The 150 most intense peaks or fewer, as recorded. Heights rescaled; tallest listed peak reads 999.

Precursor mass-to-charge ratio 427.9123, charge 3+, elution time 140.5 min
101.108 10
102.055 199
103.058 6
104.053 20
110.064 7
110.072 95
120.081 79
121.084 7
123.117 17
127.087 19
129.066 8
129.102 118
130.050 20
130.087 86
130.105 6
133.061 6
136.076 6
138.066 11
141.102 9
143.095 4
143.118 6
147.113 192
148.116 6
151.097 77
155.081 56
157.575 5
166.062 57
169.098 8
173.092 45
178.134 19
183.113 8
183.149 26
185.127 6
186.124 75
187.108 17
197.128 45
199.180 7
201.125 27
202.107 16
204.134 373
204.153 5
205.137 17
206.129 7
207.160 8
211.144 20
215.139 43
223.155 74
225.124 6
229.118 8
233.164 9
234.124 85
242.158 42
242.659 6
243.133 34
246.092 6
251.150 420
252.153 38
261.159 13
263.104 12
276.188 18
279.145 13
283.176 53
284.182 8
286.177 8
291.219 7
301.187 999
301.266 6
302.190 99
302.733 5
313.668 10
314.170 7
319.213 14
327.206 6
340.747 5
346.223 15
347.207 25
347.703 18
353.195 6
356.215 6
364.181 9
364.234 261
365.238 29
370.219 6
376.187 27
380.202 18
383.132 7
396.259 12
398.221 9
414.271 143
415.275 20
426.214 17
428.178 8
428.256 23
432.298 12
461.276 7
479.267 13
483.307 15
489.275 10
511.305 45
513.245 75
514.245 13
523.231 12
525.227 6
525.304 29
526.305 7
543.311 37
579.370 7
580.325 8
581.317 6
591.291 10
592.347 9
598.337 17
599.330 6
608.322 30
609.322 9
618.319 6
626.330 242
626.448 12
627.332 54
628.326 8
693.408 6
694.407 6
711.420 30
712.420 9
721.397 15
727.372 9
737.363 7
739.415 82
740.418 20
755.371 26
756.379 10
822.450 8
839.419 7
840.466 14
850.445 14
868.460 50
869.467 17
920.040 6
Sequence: LHLFDLEIPGK
Estimated confidence: secure
Modified residues: none
Molecular formula: C61H96N14O16
Calculated monoisotopic mass: 1280.7129 Da
Precursor error: +1.7 ppm
Matched intensity: 84%
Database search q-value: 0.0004
Protein match: Nitrilase and fragile histidine triad fusion protein NitFhit (nft-1, O76463)
Protein's organism: Caenorhabditis elegans
Stretches of unproven order: L1-H2
Matched peaks: y1 147.113 | y2 204.134 | y3 301.187 | y3++ 151.097 | y4 414.271 | y5 543.311 | b2 251.150 | b3 364.234 | b4 511.305 | b5 626.330 | b5++ 313.668 | b6 739.415 | b7 868.460 | y1-H2O 129.102 | y1-NH3 130.087 | y2-H2O 186.124 | y2-NH3 187.108 | y3-H2O 283.176 | y4-H2O 396.259 | y5-H2O 525.304 | b3-H2O 346.223 | b5-H2O 608.322 | b6-H2O 721.397 | b7-H2O 850.445 | a2 223.155 | a4 483.307 | a5 598.337 | a6 711.420 | a7 840.466 | int(PG-CO) 127.087 | int(PG) 155.081 | int(IP-CO) 183.149 | int(DL-CO) 201.125 | int(IP) 211.144 | int(LE-CO) 215.139 | int(LE-H2O) 225.124 | int(DL) 229.118 | int(LF-CO) 233.164 | int(LE) 243.133 | int(LF) 261.159 | int(FD) 263.104 | int(LFD) 376.187 | int(HLF) 398.221 | int(LFDL) 489.275 | int(HLFD) 513.245 | immonium K 101.108 | immonium E 102.055 | immonium H 110.072 | immonium F 120.081 | immonium E isotope 103.058 | immonium F isotope 121.084 | y1-H2O isotope 130.105 | y1 isotope 148.116 | y2 isotope 205.137 | b2 isotope 252.153 | y3-H2O isotope 284.182 | y3 isotope 302.190 | b5++ isotope 314.170 | b3 isotope 365.238 | y4 isotope 415.275 | int(HLFD) isotope 514.245 | y5-H2O isotope 526.305 | b5-H2O isotope 609.322 | b5 isotope 627.332 | a6 isotope 712.420 | b6 isotope 740.418 | b7 isotope 869.467

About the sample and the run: The study covers Caenorhabditis elegans and Homo sapiens. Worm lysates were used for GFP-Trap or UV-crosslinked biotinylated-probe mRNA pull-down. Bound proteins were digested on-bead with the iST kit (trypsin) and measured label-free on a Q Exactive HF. Peptides were generated by digestion with trypsin. Instrument: Q Exactive HF, HCD.